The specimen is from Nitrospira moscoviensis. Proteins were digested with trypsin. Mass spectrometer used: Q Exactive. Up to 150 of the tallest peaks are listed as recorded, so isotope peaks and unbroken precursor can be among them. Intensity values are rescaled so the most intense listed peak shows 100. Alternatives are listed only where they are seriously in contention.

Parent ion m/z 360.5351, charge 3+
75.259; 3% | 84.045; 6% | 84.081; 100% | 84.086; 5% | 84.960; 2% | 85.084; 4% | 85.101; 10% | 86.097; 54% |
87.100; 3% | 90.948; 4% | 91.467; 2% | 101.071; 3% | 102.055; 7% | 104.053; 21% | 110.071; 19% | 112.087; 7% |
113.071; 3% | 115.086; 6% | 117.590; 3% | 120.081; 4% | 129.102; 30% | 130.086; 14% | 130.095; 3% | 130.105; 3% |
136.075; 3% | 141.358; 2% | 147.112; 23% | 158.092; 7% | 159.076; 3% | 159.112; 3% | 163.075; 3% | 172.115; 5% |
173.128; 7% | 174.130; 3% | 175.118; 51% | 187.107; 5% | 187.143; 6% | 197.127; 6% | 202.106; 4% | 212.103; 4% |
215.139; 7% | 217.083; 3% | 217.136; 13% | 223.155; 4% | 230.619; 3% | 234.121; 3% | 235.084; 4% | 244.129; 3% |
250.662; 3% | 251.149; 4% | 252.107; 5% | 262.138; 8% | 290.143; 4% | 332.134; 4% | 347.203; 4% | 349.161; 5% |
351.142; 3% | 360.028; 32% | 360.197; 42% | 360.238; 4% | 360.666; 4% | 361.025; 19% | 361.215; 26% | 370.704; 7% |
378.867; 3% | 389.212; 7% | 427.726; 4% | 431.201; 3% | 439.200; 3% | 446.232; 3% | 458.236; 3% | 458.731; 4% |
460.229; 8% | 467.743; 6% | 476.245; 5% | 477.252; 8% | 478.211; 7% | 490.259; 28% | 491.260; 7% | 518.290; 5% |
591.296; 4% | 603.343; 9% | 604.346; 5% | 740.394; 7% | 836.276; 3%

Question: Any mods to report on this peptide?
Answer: None to report.

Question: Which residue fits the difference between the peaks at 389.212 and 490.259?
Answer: A residue mass of 101.048, that of threonine (T), matches the observed gap of 101.047.

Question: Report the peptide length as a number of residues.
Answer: It has 9 residues.

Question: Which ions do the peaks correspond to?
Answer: 175.118 [y1 +R], 290.143 [y2 +D], 389.212 [y3 +V], 490.259 [y4 +T], 603.343 [y5 +I], 740.394 [y6 +H], 370.704 [y6 2+], 427.726 [y7 2+ +N], 476.245 [y8 2+ +P], 477.252 [b4], 158.092 [y1-NH3], 467.743 [y8-NH3 2+], 460.229 [b4-NH3], 230.619 [b4-NH3 2+], 349.161 [internal-PNH], 84.081 [Imm-K-NH3], 86.097 [Imm-L/I], 110.071 [Imm-H], 112.087 [Imm-R-NH3], 85.084 [Imm-K-NH3 13C], 87.100 [Imm-L/I 13C], 491.260 [y4 13C], 604.346 [y5 13C]

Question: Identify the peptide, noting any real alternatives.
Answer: {"KPNHITVDR": 0.99}

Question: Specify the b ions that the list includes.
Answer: b4.

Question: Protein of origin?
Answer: Antitoxin SocA-like Panacea domain-containing protein (NITMOv2_0917, A0A0K2G8Q2), residues 3 to 11.

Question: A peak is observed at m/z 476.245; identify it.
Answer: m/z 476.245 is assigned as y8 2+, that is, the last 8 residues (PNHITVDR), charge 2+.

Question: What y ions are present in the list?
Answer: y1, y2, y3, y4, y5, y6, y7 and y8.